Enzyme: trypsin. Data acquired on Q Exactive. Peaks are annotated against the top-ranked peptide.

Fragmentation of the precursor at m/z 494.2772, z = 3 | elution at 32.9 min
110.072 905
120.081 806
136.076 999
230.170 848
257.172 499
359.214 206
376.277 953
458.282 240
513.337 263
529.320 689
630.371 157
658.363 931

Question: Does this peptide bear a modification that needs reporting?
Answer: Yes, the peptide is modified: a TMT 6/10/11-plex tag on the N-terminus and a TMT 6/10/11-plex tag on K8.

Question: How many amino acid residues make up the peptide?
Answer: 8 residues in total.

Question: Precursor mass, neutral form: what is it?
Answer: Neutral mass: 1479.810 Da; formula: (m/z − 1.00728) × 3.

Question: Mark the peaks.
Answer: {"imm. H": 110.07, "imm. F": 120.08, "imm. Y": 136.08, "whole tag": 230.17, "y2++": 257.17, "b1": 359.21, "y1": 376.28, "b2": 458.28, "y2": 513.34, "b3": 529.32, "a4": 630.37, "b4": 658.36}

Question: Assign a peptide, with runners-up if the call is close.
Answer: (+229.16)-EVAEYFHK(+229.16) - 99%

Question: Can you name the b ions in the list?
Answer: b1, b2, b3 and b4.

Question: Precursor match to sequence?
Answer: The expected m/z is 494.2782, making the error -2.0 ppm.

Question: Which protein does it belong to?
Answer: Alanine--glyoxylate aminotransferase (agxta, Q6DG86), residues 292 to 299.

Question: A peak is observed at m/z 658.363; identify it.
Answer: Ion b4 is the peak at m/z 658.363: the first 4 residues (EVAE), charge 1+.